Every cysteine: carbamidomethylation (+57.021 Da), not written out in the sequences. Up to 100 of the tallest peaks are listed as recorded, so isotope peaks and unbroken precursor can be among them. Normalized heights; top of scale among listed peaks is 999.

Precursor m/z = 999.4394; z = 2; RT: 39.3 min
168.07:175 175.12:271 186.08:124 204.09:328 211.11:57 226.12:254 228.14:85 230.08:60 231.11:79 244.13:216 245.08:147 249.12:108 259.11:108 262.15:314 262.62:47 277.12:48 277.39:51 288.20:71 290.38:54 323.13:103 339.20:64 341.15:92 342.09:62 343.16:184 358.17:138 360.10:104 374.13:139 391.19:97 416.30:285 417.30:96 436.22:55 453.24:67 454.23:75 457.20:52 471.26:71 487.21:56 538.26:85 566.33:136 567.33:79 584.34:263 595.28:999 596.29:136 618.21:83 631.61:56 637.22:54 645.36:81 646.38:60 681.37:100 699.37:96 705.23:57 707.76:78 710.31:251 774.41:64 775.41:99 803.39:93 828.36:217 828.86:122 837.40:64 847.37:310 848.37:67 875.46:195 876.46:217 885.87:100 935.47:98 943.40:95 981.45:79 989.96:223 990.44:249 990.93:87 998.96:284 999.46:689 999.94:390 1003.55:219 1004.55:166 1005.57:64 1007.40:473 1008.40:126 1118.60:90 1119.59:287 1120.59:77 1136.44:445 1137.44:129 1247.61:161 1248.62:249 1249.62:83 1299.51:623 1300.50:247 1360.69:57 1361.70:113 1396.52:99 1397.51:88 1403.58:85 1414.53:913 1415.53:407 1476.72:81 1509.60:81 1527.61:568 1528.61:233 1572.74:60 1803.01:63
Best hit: LNDKLDYECHDGFESR [99%]
Chemical formula: C84H124N24O31S | Theoretical neutral mass: 1996.8585 Da | Intensity explained: 55% | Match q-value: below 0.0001 | Taxon: Zalophus californianus | Measured neutral mass: 1996.864 Da | Residues the ladder does not order: L1-N2
Ions assigned:
175.12: y1
211.11: b2-NH3
228.14: b2
230.08: ND internal
244.13: DK internal
249.12: FE-CO internal
259.11: FE-H2O internal
262.15: y2
277.12: FE internal
343.16: b3
391.19: y3
453.24: b4-H2O
454.23: b4-NH3
471.26: b4
538.26: y4
566.33: b5-H2O
584.34: b5
595.28: y5
596.29: y5+i
699.37: b6
707.76: y11^2
710.31: y6
828.36: y13^2
847.37: y7
848.37: y7+i
885.87: y14^2
990.44: parent-H2O^2
990.93: parent-NH3^2
1007.40: y8
1008.40: y8+i
1136.44: y9
1137.44: y9+i
1299.51: y10
1300.50: y10+i
1396.52: y11-H2O
1403.58: b11
1414.53: y11
1415.53: y11+i
1509.60: y12-H2O
1527.61: y12
1528.61: y12+i

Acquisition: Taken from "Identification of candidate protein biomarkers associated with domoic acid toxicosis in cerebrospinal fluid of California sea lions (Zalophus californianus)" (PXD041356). Source species: Zalophus californianus. Enzyme: trypsin. Source instrument: Orbitrap Fusion Lumos.